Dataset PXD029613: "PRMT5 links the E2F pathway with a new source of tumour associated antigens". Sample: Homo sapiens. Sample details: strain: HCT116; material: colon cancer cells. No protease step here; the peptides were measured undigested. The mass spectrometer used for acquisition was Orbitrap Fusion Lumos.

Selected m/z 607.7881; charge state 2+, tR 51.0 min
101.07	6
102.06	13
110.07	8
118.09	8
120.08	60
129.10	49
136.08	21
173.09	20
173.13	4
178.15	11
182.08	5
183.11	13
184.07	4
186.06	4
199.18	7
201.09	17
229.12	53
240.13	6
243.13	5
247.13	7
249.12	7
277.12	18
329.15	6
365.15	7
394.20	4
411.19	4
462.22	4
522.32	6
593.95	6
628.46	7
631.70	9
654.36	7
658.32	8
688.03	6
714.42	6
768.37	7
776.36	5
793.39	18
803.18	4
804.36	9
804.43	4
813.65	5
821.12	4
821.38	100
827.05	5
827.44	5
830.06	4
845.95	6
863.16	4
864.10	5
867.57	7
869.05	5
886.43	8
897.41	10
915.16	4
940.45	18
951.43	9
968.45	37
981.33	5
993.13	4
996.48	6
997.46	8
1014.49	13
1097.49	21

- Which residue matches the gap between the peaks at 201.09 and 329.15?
  Subtraction gives 128.06, which matches the residue mass of glutamine (Q) (128.06).

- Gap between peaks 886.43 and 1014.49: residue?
  gap=128.06; residue=glutamine (Q); residue mass=128.06

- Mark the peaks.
  118.09: y1 +V
247.13: y2 +E
394.20: y3 +F
886.43: y7
1014.49: y8 +Q
201.09: b2 +AE
329.15: b3 +Q
658.32: b6 +KSN
821.38: b7 +Y
411.19: b7 2+
968.45: b8 +F
1097.49: b9 +E
229.12: y2-H2O
996.48: y8-H2O
997.46: y8-NH3
804.36: b7-NH3
951.43: b8-NH3
173.09: a2
793.39: a7
940.45: a8
249.12: internal-FE-CO
277.12: internal-FE
365.15: internal-SNY
101.07: imm(Q)
102.06: imm(E)
120.08: imm(F)
136.08: imm(Y)

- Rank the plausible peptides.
  AEQKSNYFEV - 0.95

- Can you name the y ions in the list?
  y1, y2, y3, y7 and y8.

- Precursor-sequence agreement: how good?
  Referenced to the computed m/z of 607.7880, the error is +0.1 ppm.

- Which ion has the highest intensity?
  The ion observed at m/z 821.38 is b7. It represents the first 7 residues (AEQKSNY), charge 1+.

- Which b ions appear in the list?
  b2, b3, b6, b7, b8 and b9.